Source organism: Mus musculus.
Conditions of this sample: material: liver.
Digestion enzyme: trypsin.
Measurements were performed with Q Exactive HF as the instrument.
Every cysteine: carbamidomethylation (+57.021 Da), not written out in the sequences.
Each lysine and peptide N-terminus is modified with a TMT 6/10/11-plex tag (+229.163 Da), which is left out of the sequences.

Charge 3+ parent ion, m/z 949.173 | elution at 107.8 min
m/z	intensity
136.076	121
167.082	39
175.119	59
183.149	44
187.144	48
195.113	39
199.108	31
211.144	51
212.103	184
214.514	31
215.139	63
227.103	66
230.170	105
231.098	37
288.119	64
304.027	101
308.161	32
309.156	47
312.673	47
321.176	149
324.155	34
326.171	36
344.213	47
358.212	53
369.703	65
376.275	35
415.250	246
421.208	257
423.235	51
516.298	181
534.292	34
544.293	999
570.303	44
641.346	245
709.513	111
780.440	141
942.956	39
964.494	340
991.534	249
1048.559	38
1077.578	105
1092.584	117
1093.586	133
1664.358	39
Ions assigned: Y immonium at 136.08 | y1 at 175.12 | int(PI-CO) at 183.15 | int(LT-CO) at 187.14 | int(PP) at 195.11 | int(TP) at 199.11 | int(PI) at 211.14 | int(PN) at 212.10 | int(LT) at 215.14 | int(EP) at 227.10 | intact tag at 230.17 | int(TE) at 231.10 | int(TEG) at 288.12 | int(PNP) at 309.16 | int(EPP) at 324.16 | b1 at 344.21 | int(PIF) at 358.21 | b2 at 415.25 | int(EPPP) at 421.21 | y3 at 423.24 | a3 at 516.30 | int(PPPEL) at 534.29 | b3 at 544.29 | y4 at 570.30 | b4 at 641.35 | y6 at 780.44 | b7 at 964.49 | y8 at 991.53 | b8 at 1077.58 | y9 at 1092.58 | y9 isotope at 1093.59
Best hit: NAEPPPELLTEGYITPNPIFFTR
Probability: 99%
Also possible: none close
Modifications: only the fixed ones | Formula: C130[13C]4H202N29[15N]O38 | Calculated monoisotopic mass: 2844.4901 Da | Explained intensity: 85% | Bonds covered: 12 of 22 | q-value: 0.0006 | Observed mass: 2844.497 Da | Residues whose order the peaks leave open: P5-E7, L9-I14, P16-N17, P18-I19, F21-T22